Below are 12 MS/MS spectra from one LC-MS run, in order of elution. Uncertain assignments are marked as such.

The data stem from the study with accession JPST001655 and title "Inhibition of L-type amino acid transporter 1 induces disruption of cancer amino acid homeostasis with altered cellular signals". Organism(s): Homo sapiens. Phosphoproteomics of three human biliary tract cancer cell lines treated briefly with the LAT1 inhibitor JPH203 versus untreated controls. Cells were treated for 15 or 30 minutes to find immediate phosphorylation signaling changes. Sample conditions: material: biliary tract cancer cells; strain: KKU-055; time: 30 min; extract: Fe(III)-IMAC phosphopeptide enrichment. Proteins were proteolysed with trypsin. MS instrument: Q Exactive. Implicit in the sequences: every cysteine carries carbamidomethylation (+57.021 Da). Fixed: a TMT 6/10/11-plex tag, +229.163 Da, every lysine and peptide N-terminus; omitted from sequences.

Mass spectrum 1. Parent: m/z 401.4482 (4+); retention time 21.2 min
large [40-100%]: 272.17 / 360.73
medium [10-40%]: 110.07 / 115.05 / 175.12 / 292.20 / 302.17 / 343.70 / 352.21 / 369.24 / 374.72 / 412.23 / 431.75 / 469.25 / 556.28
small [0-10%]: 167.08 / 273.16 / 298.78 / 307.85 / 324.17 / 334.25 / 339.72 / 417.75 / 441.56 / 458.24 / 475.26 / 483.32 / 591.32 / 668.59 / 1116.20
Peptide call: RPQHNSSGAS[+79.9663]PR, 0.99
Error: +0.6 ppm; Explained intensity: 47%; Cleavages seen: 6 of 11; Protein's organism: Homo sapiens
Interpreted peaks: imm(H) 110.07, y1 175.12, y2 272.17, b4^2+ 374.72, y4-98 412.23, b5^2+ 431.75, y5-98 469.25, b6^2+ 475.26, b2 483.32, y6-98 556.28

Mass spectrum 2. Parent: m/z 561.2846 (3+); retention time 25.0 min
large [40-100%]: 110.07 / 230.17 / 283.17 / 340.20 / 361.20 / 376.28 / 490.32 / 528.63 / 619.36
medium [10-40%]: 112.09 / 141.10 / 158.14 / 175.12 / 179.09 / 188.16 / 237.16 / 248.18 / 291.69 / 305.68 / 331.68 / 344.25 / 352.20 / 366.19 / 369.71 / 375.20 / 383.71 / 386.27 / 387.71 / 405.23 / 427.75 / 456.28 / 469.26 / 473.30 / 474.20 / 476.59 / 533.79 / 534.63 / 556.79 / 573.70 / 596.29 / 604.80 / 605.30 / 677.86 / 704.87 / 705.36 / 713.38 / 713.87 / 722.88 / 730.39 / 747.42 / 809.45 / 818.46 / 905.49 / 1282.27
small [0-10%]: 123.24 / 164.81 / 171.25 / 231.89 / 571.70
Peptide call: RSHS[+79.9663]SAQENK, 0.99
Error: -1.8 ppm; Explained intensity: 47%; Cleavages seen: 9 of 9; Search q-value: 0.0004; Protein's organism: Homo sapiens
Interpreted peaks: imm(H) 110.07, imm(R-17) 112.09, tag ion 230.17, b2^2+ 237.16, b3^2+ 305.68, b4-98^2+ 340.20, y1 376.28, b5-98^2+ 383.71, b1 386.27, b2-17 456.28, b2 473.30, y2 490.32, precursor-98^3+ 528.63, b9-98^2+ 604.80, y3 619.36, y4-17 730.39, y4 747.42, y5 818.46, y6 905.49

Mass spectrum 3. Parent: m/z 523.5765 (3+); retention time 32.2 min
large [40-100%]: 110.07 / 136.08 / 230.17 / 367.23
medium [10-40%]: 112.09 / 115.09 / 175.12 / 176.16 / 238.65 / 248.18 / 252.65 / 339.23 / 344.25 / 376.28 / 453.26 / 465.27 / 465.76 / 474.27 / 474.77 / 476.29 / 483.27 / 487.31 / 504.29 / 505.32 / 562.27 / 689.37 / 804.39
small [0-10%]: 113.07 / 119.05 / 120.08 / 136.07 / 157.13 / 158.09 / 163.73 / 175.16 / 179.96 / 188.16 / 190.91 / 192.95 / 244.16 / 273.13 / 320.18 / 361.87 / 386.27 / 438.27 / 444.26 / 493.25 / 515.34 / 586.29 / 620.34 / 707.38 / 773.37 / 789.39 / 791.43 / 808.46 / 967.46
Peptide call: HHYDS[+79.9663]DEK, 0.90; alternatively HHY[+79.9663]DSDEK, 0.05
Same sequence; the site is what is uncertain.
Error: +0.2 ppm; Explained intensity: 56%; Cleavages seen: 5 of 7; Protein's organism: Homo sapiens
Interpreted peaks (best match): imm(H) 110.07, imm(Y) 136.08, tag ion 230.17, y2-18^2+ 244.16, b2^2+ 252.65, a1 339.23, b1 367.23, y1 376.28, a2 476.29, y2-18 487.31, b2 504.29, y2 505.32, y3 620.34, y4-98 689.37, y5-98 804.39, y6-98 967.46

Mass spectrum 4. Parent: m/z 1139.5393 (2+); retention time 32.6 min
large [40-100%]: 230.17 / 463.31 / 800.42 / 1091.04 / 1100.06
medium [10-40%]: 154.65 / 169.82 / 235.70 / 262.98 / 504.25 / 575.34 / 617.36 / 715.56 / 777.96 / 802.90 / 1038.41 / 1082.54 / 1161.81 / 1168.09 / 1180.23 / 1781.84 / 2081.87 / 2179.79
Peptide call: SSGRNS[+79.9663]PSAASTSSNDSK, 0.45; alternatively something unlisted, 0.55
Interpreted peaks: tag ion 230.17, y2 463.31, b4 617.36, b6-98 800.42

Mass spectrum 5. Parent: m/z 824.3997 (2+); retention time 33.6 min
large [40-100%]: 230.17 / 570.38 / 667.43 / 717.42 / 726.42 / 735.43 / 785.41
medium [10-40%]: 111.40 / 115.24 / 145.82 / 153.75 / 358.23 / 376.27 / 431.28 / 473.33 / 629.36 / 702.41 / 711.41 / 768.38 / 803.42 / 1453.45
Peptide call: SRSS[+79.9663]SS[+79.9663]PPPK, 0.25; alternatively S[+79.9663]RSSSS[+79.9663]PPPK, 0.20; alternatively SRS[+79.9663]SSS[+79.9663]PPPK, 0.15; alternatively SRSSS[+79.9663]S[+79.9663]PPPK, 0.15; alternatively something unlisted, 0.25
Same sequence; the site is what is uncertain.
Interpreted peaks (best match): tag ion 230.17, y1 376.27, y2 473.33, y3 570.38, b4-98 629.36, y4 667.43

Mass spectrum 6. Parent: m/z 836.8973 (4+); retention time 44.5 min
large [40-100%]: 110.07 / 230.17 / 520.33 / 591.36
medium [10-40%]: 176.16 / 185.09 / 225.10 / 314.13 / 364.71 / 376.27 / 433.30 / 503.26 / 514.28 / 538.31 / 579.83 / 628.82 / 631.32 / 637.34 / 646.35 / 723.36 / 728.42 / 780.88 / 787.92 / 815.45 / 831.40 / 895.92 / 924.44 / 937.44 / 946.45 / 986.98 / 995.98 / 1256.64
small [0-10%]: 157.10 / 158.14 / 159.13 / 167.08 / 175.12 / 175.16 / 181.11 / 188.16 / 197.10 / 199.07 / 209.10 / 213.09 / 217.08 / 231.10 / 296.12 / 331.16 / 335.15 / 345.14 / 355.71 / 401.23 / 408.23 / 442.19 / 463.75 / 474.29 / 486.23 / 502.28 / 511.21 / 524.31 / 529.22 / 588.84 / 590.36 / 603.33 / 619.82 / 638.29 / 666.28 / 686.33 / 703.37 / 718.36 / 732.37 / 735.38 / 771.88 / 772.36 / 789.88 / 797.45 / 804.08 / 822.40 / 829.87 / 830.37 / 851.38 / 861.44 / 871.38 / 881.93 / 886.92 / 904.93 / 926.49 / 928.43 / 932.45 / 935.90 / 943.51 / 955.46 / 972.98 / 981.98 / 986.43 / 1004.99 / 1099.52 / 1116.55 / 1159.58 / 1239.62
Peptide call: GNTESKT[+79.9663]DGDDTETVPSEQSHASGK, 0.95
Error: -1.8 ppm; Explained intensity: 74%; Cleavages seen: 17 of 24; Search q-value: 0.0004; Protein's organism: Homo sapiens
Interpreted peaks: imm(H) 110.07, int PS-28 157.10, int PS-18 167.08, int HA-28 181.11, int PS 185.09, int SH-28 197.10, int ES-18 199.07, int HA 209.10, int TE-18 213.09, int ES 217.08, int SH 225.10, tag ion 230.17, int TE 231.10, int PSE-18 296.12, int PSE 314.13, int NTE 345.14, y5-18^2+ 355.71, y5^2+ 364.71, y1 376.27, b2 401.23, y6^2+ 408.23, y2 433.30, int PSEQ 442.19, y7-17^2+ 463.75, a3 474.29, b3 502.28, y3 520.33, int PSEQS 529.22, b6^2+ 538.31, b7-98^2+ 579.83, y4 591.36, a4 603.33, b7-18^2+ 619.82, b7^2+ 628.82, b4 631.32, b8-98^2+ 637.34, int PSEQSH 666.28, b8^2+ 686.33, b5 718.36, b10-98^2+ 723.36, y5 728.42, b10^2+ 772.36, b11-98^2+ 780.88, y6-18 797.45, y6 815.45, b11^2+ 829.87, b12-98^2+ 831.40, b12-18^2+ 871.38, b13-98^2+ 895.92, y7-17 926.49, b13-18^2+ 935.90, y7 943.51, b14-98^2+ 946.45, b14-18^2+ 986.43, b15-98^2+ 995.98, y9 1159.58, b7 1256.64

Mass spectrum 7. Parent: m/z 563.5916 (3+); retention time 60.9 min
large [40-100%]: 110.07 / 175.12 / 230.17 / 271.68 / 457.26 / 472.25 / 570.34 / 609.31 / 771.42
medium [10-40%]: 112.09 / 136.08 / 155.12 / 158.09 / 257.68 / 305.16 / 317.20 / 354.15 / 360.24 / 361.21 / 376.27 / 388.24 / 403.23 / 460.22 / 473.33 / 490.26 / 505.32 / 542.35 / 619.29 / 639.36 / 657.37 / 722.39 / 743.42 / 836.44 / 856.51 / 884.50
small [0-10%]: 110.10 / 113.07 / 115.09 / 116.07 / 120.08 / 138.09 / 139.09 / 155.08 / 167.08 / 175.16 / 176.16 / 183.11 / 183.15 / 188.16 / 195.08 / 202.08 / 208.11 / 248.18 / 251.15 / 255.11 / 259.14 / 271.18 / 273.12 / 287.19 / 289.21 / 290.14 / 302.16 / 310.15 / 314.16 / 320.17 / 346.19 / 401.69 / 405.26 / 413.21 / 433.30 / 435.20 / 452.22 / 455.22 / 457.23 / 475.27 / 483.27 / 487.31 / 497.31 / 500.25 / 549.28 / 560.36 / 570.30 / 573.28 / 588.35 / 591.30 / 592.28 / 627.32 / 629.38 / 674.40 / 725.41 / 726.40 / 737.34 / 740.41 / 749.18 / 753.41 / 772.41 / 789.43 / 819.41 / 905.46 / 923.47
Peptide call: SAS[+79.9663]LSNLHS[+79.9663]LDR, 0.50; alternatively SASLS[+79.9663]NLHS[+79.9663]LDR, 0.45
Same sequence; the site is what is uncertain.
Protein's organism: Homo sapiens
Interpreted peaks (best match): imm(H) 110.07, imm(R-17) 112.09, y1-17 158.09, y1 175.12, int SN 202.08, tag ion 230.17, int LH 251.15, y2-17 273.12, a1 289.21, y2 290.14, y5-98^2+ 305.16, b1 317.20, y5^2+ 354.15, a2 360.24, b2 388.24, y3 403.23, int SNLH 452.22, b3-98 457.26, y4-98 472.25, b4-98 570.34, y5-98 609.31, b5-98 657.37, y6-98 722.39, b5-18 737.34, b6-98 771.42, y7-98 836.44, b7-98 884.50, y8-98 923.47

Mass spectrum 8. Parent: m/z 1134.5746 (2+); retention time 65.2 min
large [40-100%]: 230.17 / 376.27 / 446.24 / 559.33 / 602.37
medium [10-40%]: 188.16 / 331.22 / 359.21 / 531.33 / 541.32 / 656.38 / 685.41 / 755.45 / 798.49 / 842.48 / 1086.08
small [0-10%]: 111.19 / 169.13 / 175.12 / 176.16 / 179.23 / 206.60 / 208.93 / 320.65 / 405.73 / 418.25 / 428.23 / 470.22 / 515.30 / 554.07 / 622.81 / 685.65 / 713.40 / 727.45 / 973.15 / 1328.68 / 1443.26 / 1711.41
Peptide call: ESLPVSGEESQLT[+79.9663]PEK, 0.99
Error: +0.3 ppm; Explained intensity: 80%; Cleavages seen: 8 of 15; Protein's organism: Homo sapiens
Interpreted peaks: tag ion 230.17, a1 331.22, b1 359.21, y1 376.27, a2 418.25, b2-18 428.23, b2 446.24, int PVSGE 470.22, a3 531.33, b3-18 541.32, b3 559.33, y3 602.37, b4 656.38, y4-98 685.41, a5 727.45, b5 755.45, y5-98 798.49, b6 842.48, y10-98 1328.68

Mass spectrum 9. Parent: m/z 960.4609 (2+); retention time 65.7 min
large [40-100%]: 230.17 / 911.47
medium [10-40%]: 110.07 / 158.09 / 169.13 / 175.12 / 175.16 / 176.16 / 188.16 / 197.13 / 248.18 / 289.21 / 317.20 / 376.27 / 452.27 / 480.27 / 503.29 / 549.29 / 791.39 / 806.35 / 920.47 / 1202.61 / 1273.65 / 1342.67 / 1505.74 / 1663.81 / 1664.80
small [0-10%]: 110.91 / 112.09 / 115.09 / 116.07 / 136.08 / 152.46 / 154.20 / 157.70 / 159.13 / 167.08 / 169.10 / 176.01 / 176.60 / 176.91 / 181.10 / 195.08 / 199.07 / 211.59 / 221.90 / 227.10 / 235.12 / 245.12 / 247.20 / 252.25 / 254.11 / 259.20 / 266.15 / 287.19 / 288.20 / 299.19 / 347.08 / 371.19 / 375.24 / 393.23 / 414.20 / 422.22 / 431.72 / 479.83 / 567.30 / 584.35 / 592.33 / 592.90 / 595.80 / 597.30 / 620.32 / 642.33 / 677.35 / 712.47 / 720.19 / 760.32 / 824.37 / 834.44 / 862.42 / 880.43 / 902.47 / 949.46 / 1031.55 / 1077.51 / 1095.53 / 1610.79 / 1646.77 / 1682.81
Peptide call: SYS[+79.9663]AGNASQLEQLSR, 0.99
Error: +4.4 ppm; Explained intensity: 49%; Cleavages seen: 8 of 14; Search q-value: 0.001; Protein's organism: Homo sapiens
Interpreted peaks: imm(R-17) 112.09, imm(Y) 136.08, y1-17 158.09, y1 175.12, tag ion 230.17, y2-17 245.12, a1 289.21, b1 317.20, int QLE 371.19, y3 375.24, a2 452.27, b2 480.27, y4 503.29, b3-98 549.29, b4-98 620.32, b5-98 677.35, b6-98 791.39, b7-98 862.42, precursor-98^2+ 911.47, b8-98 949.46, y9 1031.55, b9-98 1077.51, y11 1202.61, y12 1273.65, y13-98 1342.67, y14-98 1505.74

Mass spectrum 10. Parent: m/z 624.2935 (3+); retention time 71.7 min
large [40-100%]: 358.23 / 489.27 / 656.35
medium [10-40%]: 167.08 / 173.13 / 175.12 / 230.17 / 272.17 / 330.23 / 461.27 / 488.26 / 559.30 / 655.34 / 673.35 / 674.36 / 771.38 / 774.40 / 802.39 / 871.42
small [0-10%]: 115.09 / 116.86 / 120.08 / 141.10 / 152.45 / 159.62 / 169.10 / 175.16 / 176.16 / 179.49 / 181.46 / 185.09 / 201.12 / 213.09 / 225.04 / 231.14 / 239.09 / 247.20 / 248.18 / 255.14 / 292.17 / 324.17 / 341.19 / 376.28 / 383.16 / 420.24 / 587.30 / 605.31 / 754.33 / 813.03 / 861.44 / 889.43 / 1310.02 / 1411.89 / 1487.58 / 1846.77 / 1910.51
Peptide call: QMPSESLDPAFS[+79.9663]PR, 0.99
Error: +2.8 ppm; Explained intensity: 82%; Cleavages seen: 8 of 13; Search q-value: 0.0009; Protein's organism: Homo sapiens
Interpreted peaks: imm(F) 120.08, int PA-28 141.10, int PS-18 167.08, int PA 169.10, int SL-28 173.13, y1 175.12, int PS 185.09, int SL 201.12, int DP 213.09, tag ion 230.17, y2-17 255.14, y2 272.17, a1 330.23, y3-98 341.19, b1 358.23, a2 461.27, y4-98 488.26, b2 489.27, y5-98 559.30, b4-18 655.34, y6-98 656.35, b4 673.35, y6 754.33, y7-98 771.38, a5 774.40, b5 802.39, a6 861.44, b6-18 871.42, b6 889.43

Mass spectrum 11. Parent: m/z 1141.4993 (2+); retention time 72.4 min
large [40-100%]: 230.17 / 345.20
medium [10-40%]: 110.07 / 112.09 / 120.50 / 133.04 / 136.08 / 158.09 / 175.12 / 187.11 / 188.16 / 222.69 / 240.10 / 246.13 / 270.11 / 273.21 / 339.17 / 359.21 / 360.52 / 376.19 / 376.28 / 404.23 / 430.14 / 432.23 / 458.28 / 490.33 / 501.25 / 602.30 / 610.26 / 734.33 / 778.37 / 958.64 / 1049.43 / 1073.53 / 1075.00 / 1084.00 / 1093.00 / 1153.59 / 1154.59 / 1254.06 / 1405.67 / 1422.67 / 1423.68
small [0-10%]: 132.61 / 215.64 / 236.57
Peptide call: DSS[+79.9663]TCPGDYVLSVSENSR, 0.65; alternatively DSST[+79.9663]CPGDYVLSVSENSR, 0.30
Same sequence; the site is what is uncertain.
Protein's organism: Homo sapiens
Interpreted peaks (best match): imm(R-17) 112.09, imm(C(cam)) 133.04, imm(Y) 136.08, y1-17 158.09, y1 175.12, tag ion 230.17, int PGD 270.11, b1 345.20, y3 376.19, a2 404.23, int CPGD 430.14, b2 432.23, b3-98 501.25, b4-98 602.30, y7 778.37, y10 1153.59, y10 isotope 1154.59, y13 1422.67, y13 isotope 1423.68

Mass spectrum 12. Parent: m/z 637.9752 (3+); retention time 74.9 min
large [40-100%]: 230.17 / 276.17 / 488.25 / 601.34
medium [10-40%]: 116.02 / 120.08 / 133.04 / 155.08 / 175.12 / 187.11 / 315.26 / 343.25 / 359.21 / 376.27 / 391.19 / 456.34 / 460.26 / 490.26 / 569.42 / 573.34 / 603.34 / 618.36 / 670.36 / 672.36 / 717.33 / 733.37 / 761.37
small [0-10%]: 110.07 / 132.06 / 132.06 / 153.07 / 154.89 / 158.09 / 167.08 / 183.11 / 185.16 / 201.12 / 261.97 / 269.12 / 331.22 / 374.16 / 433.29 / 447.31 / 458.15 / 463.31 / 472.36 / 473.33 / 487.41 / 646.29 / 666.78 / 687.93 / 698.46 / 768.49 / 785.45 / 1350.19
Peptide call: EELCPGNLS[+79.9663]LVDTR, 0.99
Error: +1.4 ppm; Explained intensity: 62%; Cleavages seen: 9 of 13; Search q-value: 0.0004; Protein's organism: Homo sapiens
Interpreted peaks: imm(C(cam)) 133.04, int PG 155.08, y1-17 158.09, y1 175.12, tag ion 230.17, int PGN 269.12, y2 276.17, a1 331.22, b1 359.21, y3-17 374.16, y3 391.19, a2 460.26, b2 488.25, y4 490.26, a3 573.34, b3 601.34, y5 603.34, y6-98 672.36, a4 733.37, b4 761.37, y7-98 785.45